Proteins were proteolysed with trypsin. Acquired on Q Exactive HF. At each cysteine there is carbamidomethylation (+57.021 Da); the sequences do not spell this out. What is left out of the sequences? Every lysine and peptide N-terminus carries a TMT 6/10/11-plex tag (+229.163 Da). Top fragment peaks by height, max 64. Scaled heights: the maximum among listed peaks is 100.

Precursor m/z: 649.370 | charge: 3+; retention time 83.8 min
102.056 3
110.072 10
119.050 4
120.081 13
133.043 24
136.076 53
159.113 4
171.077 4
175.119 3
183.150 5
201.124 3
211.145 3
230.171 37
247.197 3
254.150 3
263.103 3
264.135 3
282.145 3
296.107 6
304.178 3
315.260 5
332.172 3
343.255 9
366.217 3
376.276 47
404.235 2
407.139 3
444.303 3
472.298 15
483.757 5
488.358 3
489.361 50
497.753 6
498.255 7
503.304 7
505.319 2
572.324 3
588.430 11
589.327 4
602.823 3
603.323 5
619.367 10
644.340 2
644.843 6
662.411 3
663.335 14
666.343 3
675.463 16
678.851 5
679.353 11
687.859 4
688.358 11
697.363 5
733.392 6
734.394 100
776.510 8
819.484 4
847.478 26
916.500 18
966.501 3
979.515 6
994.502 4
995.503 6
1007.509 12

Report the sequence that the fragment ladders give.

Precursor m/z 649.370 at 3+ works out to 1945.088 Da neutral mass.

y series, read from the C-terminus, starting from water plus a proton (19.018):
y1 376.276: +357.258 = K(+229.16)
y2 489.361: +113.085 = L/I
y3 588.430: +99.069 = V
y4 675.463: +87.033 = S
y5 776.510: +101.047 = T
Delta mass, final y ion to intact peptide (MH+): 1169.59 = residues not identified by this step

The b series goes from the N-terminus, and its starting value is a proton (1.007):
b1 343.255: +342.248 = L/I with the terminal +229.16
b2 472.298: +129.043 = E
b3 619.367: +147.069 = F
b4 734.394: +115.027 = D
b5 847.478: +113.084 = L/I
b6 1007.509: +160.031 = C(+57.02)

Across the two ladders, b 1007.509 to the complement of y 776.510: 163.08 = Y

Matched to IEFDICYTSVLK, 1945.064 Da calc. The steps do not tell L from I, so the letters chosen there are not shown by the ladders.

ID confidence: probable, 90%
Interpreted peaks: 102.056 is Imm-E; 120.081 is Imm-F; 133.043 is Imm-C(cam); 136.076 is Imm-Y; 230.171 is whole tag; 263.103 is FD internal; 315.260 is a1; 343.255 is b1; 376.276 is y1; 444.303 is a2; 472.298 is b2; 489.361 is y2; 588.430 is y3; 619.367 is b3; 675.463 is y4; 734.394 is b4; 776.510 is y5; 819.484 is a5; 847.478 is b5; 979.515 is a6; 1007.509 is b6